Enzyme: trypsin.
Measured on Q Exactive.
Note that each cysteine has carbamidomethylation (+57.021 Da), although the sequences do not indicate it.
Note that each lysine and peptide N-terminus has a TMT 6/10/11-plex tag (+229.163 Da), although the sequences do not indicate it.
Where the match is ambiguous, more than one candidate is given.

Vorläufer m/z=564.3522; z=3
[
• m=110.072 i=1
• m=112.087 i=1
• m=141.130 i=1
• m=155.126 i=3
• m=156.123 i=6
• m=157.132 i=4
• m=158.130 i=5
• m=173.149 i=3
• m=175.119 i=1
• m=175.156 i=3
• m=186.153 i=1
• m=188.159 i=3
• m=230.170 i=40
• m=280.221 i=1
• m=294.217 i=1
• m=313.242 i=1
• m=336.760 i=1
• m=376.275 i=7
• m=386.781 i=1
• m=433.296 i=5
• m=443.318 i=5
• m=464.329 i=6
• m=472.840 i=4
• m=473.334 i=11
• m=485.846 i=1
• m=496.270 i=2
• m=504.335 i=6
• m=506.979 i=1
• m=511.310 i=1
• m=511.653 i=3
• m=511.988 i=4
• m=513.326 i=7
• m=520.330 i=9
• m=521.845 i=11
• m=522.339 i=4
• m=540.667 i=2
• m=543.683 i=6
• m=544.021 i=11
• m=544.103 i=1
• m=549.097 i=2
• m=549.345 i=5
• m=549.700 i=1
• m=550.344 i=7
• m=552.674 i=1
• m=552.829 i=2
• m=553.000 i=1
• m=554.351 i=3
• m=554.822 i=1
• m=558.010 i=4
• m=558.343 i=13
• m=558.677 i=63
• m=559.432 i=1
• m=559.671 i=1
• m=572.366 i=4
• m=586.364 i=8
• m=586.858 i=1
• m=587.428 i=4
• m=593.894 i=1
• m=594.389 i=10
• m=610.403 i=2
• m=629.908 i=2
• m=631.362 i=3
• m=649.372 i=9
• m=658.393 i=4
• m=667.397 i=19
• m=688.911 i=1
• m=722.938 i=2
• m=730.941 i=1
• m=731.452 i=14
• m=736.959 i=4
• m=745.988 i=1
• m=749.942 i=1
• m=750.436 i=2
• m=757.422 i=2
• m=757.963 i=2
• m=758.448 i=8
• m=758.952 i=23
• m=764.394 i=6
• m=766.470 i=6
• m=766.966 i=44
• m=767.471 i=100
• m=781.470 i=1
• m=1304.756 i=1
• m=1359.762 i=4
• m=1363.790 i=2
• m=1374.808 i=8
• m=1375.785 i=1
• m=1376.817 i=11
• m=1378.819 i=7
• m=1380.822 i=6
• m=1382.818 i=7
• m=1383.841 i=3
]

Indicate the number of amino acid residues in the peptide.
9 amino acid residues.

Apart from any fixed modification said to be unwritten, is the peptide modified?
Modifications to report: none.

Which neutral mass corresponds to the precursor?
The expression (m/z − 1.00728) × 3 evaluates to 1690.035 Da.

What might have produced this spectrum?
KIARDEGSK, probability 98%

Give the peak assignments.
112.09 immonium R-NH3; 230.17 whole tag; 294.22 b(1)++; 376.28 y(1); 464.33 b(4)++; 496.27 y(7)++; 513.33 b(5)-NH3++; 520.33 y(3); 521.85 b(5)++; 558.34 prec-H2O+++; 558.68 prec-NH3+++; 559.43 a(1); 586.36 b(6)++; 587.43 b(1); 631.36 y(4)-H2O; 649.37 y(4); 658.39 b(8)++; 764.39 y(5)